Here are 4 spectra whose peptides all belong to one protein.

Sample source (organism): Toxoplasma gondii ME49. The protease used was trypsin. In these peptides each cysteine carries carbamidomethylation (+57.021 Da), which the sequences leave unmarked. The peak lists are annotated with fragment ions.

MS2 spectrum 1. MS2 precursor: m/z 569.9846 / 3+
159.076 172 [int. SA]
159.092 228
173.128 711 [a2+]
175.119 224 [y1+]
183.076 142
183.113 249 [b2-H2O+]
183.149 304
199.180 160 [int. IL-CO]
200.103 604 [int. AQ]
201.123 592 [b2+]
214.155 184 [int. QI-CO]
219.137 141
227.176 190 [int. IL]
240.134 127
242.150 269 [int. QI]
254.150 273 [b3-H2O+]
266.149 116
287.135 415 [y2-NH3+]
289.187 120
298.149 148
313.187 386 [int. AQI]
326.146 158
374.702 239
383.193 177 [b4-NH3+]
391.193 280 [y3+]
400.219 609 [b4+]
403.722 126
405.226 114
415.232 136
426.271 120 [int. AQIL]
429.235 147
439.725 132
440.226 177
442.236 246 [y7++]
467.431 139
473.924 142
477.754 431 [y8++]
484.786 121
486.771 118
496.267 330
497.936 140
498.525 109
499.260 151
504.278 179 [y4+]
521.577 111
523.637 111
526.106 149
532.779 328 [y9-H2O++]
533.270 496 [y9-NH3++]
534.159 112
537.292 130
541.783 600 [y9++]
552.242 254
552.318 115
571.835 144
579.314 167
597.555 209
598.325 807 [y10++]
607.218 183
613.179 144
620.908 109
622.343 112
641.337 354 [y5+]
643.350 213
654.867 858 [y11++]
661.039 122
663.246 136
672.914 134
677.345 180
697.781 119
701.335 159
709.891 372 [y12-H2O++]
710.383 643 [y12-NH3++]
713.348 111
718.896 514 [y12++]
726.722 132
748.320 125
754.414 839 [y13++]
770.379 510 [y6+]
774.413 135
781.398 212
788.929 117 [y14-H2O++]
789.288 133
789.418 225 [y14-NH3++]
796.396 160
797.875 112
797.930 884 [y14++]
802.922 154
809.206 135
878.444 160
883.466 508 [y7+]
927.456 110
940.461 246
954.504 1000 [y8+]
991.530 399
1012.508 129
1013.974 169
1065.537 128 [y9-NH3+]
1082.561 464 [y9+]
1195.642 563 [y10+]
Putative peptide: LSAQILQAIEHISER (99%)

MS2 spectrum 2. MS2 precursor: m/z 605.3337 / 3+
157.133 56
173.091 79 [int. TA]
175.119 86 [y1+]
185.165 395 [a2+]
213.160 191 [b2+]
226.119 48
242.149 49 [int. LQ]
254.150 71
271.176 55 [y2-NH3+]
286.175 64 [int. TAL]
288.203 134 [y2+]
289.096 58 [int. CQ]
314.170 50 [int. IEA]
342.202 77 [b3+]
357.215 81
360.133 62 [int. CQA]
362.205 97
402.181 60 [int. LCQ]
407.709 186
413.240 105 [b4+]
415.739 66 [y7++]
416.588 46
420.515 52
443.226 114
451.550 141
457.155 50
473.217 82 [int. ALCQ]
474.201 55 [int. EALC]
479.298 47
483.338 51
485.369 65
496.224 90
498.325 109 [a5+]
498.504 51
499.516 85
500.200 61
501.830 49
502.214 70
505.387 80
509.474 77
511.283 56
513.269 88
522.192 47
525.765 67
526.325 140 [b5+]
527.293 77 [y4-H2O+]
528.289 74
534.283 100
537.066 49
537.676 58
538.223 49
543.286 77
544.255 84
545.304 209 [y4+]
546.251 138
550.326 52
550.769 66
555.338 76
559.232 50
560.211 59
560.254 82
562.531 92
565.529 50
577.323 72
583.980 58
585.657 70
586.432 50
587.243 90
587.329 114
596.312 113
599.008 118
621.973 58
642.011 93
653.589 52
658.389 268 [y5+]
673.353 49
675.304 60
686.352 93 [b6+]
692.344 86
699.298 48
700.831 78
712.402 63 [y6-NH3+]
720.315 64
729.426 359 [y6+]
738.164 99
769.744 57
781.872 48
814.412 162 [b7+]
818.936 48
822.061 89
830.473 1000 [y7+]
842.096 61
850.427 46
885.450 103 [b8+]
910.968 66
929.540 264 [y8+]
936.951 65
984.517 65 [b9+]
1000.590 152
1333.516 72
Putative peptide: VIEALCQAVTALQELR (99%)

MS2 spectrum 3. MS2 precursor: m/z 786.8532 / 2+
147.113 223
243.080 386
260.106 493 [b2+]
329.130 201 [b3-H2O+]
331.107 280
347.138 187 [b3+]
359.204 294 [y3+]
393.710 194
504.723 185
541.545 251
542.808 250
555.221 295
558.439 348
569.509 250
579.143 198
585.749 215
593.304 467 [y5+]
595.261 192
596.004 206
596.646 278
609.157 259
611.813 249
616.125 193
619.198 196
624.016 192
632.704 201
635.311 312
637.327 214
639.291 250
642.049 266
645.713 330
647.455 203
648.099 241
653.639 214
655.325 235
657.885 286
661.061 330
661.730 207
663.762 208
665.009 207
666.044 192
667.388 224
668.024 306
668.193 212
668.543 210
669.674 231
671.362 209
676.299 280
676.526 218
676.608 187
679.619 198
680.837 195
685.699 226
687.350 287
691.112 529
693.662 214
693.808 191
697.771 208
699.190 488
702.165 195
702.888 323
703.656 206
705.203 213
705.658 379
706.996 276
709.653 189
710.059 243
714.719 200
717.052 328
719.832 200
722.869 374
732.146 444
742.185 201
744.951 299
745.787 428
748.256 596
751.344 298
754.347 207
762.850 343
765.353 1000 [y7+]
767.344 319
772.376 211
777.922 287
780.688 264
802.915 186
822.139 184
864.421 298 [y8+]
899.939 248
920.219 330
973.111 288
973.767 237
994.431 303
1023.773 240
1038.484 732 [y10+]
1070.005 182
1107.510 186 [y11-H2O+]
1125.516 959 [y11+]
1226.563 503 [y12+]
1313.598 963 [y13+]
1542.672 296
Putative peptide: VCSTSSSVGDFSPSR (99%)

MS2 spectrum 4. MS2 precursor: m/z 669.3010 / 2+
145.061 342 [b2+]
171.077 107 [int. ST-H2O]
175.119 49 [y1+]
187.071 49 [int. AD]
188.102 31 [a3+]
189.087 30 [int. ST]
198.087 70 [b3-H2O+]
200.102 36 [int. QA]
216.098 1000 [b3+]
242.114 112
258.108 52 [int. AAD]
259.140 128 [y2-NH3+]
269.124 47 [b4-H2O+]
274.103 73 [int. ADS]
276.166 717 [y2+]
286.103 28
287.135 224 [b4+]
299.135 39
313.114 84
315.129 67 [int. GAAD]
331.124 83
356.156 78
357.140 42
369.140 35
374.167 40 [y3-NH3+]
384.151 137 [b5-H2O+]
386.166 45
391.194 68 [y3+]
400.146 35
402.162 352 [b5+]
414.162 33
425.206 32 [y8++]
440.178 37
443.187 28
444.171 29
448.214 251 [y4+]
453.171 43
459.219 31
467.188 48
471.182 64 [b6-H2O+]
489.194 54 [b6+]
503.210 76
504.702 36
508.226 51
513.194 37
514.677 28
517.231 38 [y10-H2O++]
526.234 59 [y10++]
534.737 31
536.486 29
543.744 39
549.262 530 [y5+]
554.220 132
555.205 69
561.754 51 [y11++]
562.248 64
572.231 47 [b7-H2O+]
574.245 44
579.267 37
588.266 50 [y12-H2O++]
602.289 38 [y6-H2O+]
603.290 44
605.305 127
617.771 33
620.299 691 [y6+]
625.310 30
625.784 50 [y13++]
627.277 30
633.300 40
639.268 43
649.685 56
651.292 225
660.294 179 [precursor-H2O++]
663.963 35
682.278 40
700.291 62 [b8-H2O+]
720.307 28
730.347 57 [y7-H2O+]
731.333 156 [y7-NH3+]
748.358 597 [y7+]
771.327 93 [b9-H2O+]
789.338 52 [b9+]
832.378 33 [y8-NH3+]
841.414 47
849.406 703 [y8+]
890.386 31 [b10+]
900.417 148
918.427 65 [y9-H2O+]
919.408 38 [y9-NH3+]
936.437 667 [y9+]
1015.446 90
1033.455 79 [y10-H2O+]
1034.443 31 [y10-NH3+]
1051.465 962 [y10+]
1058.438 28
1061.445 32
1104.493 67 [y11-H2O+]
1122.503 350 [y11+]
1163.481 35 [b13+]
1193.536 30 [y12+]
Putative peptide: SGAADSTQATGDTR (99%)

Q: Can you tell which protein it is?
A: Uncharacterized protein (TGME49_270060, S8F1C7).

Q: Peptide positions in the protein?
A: LSAQILQAIEHISER (64-78), SGAADSTQATGDTR (428-441), VIEALCQAVTALQELR (475-490), VCSTSSSVGDFSPSR (597-611).

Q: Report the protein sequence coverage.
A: The coverage comes to 60 of 654 residues, or 9%.